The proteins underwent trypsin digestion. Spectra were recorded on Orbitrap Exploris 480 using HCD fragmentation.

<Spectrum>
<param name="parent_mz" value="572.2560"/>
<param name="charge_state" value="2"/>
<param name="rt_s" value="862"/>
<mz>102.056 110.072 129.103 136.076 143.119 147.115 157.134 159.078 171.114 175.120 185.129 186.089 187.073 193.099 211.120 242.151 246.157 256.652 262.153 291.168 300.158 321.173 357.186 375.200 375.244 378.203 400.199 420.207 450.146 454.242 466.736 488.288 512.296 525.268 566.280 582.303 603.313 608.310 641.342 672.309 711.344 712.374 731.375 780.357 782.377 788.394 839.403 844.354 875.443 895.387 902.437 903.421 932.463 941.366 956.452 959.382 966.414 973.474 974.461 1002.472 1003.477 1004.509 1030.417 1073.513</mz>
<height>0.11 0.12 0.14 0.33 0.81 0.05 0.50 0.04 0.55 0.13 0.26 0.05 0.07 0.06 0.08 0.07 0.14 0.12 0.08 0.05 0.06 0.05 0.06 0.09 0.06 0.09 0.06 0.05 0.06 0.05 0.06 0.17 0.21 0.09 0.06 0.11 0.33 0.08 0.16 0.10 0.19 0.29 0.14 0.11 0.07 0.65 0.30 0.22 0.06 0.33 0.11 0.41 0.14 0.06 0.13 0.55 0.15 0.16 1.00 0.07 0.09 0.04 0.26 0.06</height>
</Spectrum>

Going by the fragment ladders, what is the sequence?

The precursor has m/z 572.2560 and charge 2+, which gives a neutral mass of 1142.497 Da.

Here is the y series, read from the C-terminus and starting from water plus a proton (19.018):
y1 147.115: +128.097 = K
y3 291.168: +144.053 = tentatively G + S, order unknown
y4 378.203: +87.035 = S
y5 525.268: +147.065 = F
y6 672.309: +147.041 = M(+15.99)
y8 844.354: +172.045 = tentatively D + G, order unknown
y9 959.382: +115.028 = D
y10 1030.417: +71.035 = A
From the final y ion to the whole peptide (MH+): 113.09 = L/I

From a start of one proton (1.007), the b ions read from the N-terminal end:
b2 185.129: +184.122 = tentatively A + L/I, order unknown
b3 300.158: +115.029 = D

So far the sequence reads LAD<gap 172.045>M[Oxidation]FS<gap 144.053>K, with masses in place of the unread parts. Any L could be I.

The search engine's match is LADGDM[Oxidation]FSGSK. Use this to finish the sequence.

172.045: GD, 172.048 by calculation
144.053: GS, 144.053 by calculation
The peptide's calculated mass is 1142.491 Da.

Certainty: very strong, 99%
Annotation: y1-H2O (129.103), y1 (147.115), a2 (157.134), b2 (185.129), y3 (291.168), b3 (300.158), y4 (378.203), y5 (525.268), y6-CH4SO (608.310), y6 (672.309), y8-CH4SO (780.357), y8 (844.354), y9-CH4SO (895.387), y9-H2O (941.366), y9 (959.382), y10-CH4SO (966.414), y10 (1030.417)
Looks chimeric with: ARPEQEAGYAEHLSR, 3+, precursor 571.95. Ions: y1 (175.120), y2 (262.153), b4 (454.242), y4 (512.296), b5 (582.303), y5 (641.342), b6 (711.344), y6 (712.374), b8 (839.403), y7 (875.443), y8 (932.463), b9 (1002.472), b10 (1073.513)